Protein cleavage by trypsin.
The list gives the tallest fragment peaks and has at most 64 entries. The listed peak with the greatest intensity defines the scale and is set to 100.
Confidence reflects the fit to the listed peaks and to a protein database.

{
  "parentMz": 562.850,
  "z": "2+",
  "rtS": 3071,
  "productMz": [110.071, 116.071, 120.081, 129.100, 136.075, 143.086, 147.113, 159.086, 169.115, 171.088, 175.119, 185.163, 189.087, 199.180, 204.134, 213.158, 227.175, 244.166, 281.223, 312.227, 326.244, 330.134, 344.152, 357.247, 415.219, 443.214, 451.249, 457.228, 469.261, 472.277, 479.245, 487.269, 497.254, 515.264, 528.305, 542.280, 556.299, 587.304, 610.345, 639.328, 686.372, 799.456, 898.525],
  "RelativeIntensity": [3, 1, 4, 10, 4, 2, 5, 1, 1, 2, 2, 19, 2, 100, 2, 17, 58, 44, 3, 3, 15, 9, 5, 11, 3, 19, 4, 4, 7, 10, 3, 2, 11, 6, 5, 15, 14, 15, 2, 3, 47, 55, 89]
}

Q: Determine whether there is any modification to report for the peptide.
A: No modifications to list.

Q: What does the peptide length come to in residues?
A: A total of 10 residues.

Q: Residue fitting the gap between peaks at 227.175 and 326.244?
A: A gap of 99.069 fits valine (V), residue mass 99.068.

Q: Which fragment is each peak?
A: {"147.11": "y1+", "244.17": "y2+", "357.25": "y3+", "472.28": "y4+", "587.30": "y5+", "686.37": "y6+", "799.46": "y7+", "898.53": "y8+", "227.18": "b2+", "326.24": "b3+", "199.18": "a2+", "185.16": "IV-CO internal", "213.16": "IV internal", "312.23": "VLV internal", "443.21": "LVDD internal"}

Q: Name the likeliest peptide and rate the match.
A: LIVLVDDLPK
Estimated confidence: 99%

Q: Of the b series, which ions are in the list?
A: b2 and b3.